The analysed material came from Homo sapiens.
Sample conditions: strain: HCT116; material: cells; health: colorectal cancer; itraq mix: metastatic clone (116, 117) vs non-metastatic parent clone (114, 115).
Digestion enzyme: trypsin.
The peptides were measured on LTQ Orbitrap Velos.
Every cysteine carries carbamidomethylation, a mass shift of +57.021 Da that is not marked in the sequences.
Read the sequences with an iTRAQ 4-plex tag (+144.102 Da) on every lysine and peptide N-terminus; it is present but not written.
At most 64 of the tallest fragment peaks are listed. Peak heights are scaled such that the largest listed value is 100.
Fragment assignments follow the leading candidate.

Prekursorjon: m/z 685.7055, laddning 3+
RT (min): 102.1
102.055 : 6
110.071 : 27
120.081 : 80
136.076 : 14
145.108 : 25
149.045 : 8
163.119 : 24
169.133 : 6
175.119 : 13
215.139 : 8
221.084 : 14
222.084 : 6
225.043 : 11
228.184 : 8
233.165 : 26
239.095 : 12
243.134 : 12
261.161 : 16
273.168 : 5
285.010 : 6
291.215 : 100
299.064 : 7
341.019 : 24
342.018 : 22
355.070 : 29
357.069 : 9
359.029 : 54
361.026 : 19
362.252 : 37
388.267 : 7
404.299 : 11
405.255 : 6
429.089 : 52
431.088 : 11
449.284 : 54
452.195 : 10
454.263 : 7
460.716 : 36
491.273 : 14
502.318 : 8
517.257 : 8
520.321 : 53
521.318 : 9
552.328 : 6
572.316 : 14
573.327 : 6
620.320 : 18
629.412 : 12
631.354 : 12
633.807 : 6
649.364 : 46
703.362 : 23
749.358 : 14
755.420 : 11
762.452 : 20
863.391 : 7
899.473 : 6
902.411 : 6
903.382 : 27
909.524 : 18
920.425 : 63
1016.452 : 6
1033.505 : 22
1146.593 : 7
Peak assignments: y1+ (291.215); y2+ (362.252); y3+ (449.284); y4+ (520.321); y5+ (649.364); y6+ (762.452); y7+ (909.524); b1+ (273.168); b3+ (491.273); b4+ (620.320); b5+ (749.358); b7+ (920.425); b8+ (1033.505); b9+ (1146.593); y5-H2O+ (631.354); b7-H2O+ (902.411); int. LE-CO (215.139); int. LF-CO (233.165); int. LE (243.134); int. LF (261.161); imm. E (102.055); imm. F (120.081); cleaved tag (145.108)
Candidate: QFAEENGLLFLEASAK
Est. probability: 99%
Mods: only the fixed ones
Chemical formula: C88[13C]6H147N21[15N]2O28
Error: +0.9 ppm
Matched intensity: 53%
Cleavages seen: 13 of 15
Species: Homo sapiens